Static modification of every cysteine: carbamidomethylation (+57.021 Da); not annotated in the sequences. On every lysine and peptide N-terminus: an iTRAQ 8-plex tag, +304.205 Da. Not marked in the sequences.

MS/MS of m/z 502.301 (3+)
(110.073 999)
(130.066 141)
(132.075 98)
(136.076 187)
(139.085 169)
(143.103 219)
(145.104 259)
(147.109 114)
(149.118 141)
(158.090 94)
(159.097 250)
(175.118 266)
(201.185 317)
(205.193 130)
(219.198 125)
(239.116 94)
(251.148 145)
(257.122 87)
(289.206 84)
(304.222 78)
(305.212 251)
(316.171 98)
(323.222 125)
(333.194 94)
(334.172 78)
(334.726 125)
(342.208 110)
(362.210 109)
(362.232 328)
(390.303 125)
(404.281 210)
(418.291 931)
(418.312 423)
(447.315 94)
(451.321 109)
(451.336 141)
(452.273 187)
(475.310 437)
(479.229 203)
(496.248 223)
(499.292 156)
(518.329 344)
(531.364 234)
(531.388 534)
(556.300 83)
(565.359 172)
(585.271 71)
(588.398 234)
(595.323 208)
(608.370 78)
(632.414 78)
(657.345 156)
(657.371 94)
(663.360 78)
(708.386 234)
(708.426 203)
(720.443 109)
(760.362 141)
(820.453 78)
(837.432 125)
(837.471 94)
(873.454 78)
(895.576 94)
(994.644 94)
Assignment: LLHELVYASR
P(correct): 0.98
Modified residues: only the fixed ones | Theoretical neutral mass: 1503.8716 Da | Bonds covered: 7 of 9 | Source protein: Trafficking protein particle complex 9 (TRAPPC9, A0ABI7WES7) | Location: 470-479 | Taxon: Felis catus | Neutral mass: 1503.881 Da
Annotation:
110.073	imm H
418.291	b1
531.388	b2
175.118	y1
305.212	whole tag
496.248	y4
595.323	y5
479.229	y4-NH3
136.076	imm Y
390.303	a1
334.726	b3++
837.432	y7
158.090	y1-NH3
333.194	y3

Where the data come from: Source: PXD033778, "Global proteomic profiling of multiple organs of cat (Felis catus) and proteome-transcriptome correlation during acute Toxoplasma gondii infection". Organism(s): Felis catus. Conditions of this sample: time: 7 days post-infection. Protease for the digest: trypsin. Recorded on TripleTOF 5600.